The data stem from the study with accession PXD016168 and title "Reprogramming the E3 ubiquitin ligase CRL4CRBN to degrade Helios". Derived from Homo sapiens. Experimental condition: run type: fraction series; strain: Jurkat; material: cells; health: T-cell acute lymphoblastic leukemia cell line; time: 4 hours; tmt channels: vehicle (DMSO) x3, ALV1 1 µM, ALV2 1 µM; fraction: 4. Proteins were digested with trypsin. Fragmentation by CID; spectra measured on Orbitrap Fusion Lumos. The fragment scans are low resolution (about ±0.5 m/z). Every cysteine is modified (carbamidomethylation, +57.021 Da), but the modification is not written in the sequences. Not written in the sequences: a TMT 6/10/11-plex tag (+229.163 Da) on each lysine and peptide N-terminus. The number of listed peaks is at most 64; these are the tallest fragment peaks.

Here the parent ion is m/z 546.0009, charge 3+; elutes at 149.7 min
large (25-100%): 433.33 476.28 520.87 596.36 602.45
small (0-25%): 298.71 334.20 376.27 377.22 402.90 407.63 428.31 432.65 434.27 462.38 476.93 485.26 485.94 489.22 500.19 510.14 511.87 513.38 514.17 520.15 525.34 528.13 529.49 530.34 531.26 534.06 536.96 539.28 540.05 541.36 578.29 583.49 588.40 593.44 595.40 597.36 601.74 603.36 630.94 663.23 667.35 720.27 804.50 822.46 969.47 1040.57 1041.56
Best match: VVIPPSFAYGK
Estimated confidence: near certain
Also possible: none
Modifications: only the fixed ones | Elemental formula: C74[13C]8H128N14[15N]2O18 | Theoretical neutral mass: 1634.9802 Da | Precursor error: +0.4 ppm | Explained intensity: 84% | Bond coverage: 7 of 10 | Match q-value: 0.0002 | Residues the ladder does not order: V1-V2, P4-S6
Peak annotations: b8^2+ at 520.87, y2 at 433.33, b9^2+ at 602.45, y3 at 596.36, b7-18^2+ at 476.28, b7^2+ at 485.26, y1 at 376.27, b10^2+ at 630.94, b8-18^2+ at 511.87, y4 at 667.35, b8 at 1040.57, b2 at 428.31, y3 isotope at 597.36, y2 isotope at 434.27, b9-18^2+ at 593.44, y3^2+ at 298.71, b3 at 541.36, a3 at 513.38, y4^2+ at 334.20, b6 at 822.46, b6-18 at 804.50, b8 isotope at 1041.56, y1 isotope at 377.22